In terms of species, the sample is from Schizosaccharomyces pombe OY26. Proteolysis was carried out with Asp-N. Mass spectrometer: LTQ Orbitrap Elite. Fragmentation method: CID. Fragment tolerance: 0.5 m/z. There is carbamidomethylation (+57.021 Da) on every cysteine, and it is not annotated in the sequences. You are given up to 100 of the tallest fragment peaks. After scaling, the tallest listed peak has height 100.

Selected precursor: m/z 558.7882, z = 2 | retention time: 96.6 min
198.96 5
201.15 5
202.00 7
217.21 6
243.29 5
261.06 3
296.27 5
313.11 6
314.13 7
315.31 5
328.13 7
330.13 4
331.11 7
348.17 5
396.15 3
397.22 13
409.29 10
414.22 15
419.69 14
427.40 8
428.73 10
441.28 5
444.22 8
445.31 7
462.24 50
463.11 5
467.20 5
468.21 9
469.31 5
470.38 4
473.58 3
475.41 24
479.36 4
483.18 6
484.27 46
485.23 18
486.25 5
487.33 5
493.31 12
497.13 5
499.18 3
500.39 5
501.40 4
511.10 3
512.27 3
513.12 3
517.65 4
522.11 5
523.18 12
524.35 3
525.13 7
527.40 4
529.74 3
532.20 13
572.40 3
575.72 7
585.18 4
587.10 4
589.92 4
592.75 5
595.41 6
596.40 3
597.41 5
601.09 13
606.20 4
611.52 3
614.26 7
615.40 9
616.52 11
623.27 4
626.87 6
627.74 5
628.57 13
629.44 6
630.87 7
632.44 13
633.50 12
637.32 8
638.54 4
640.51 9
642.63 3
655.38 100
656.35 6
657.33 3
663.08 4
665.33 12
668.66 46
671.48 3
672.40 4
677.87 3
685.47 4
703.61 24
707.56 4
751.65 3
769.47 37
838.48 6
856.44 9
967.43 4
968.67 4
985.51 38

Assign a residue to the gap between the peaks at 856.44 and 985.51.
A gap of 129.07 fits glutamate (E), residue mass 129.04.

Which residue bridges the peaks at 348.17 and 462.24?
The peaks are 114.07 apart, matching asparagine (N) with residue mass 114.04.

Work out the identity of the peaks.
y3 +SEL 348.17, y4 +N 462.24, y6 +GL 632.44, b3 +QWV 414.22, b4 +A 485.23, b6 +GL 655.38, b7 +N 769.47, b8 +S 856.44, b9 +E 985.51, y4-H2O 444.22, y6-NH3 615.40, y7-H2O 685.47, b3-H2O 396.15, b3-NH3 397.22, b4-H2O 467.20, b4-NH3 468.21, b6-H2O 637.32, b8-H2O 838.48, y4 isotope 463.11, b4 isotope 486.25, b6 isotope 656.35

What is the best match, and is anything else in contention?
QWVAGLNSEL (99%)